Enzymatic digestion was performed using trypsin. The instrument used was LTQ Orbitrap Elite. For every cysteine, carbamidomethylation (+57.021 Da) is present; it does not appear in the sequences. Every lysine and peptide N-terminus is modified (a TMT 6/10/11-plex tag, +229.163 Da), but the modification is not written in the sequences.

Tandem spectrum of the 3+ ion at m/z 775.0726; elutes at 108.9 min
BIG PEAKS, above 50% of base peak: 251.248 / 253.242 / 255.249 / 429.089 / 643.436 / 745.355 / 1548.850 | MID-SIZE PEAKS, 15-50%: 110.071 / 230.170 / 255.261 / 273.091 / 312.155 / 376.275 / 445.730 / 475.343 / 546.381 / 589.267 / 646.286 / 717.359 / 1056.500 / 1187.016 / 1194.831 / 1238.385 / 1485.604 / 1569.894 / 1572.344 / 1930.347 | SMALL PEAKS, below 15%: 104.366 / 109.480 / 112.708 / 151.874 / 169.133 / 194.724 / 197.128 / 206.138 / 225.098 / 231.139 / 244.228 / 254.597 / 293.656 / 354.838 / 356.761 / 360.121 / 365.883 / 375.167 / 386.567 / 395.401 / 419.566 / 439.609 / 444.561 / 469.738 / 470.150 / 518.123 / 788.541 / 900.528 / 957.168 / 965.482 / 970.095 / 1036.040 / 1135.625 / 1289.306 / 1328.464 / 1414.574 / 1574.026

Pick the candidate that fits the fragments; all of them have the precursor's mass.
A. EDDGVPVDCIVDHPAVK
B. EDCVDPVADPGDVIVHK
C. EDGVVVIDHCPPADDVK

Option: A; peptide: EDDGVPVDCIVDHPAVK.

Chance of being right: 0.99
Identified fragments:
ion	m/z
y4	643.436
b5	745.355
a5	717.359
H immonium	110.071
cleaved tag	230.170
b4	646.286
y1	376.275
int. PVD	312.155
y3	546.381
b3	589.267
b8	1056.500
y2	475.343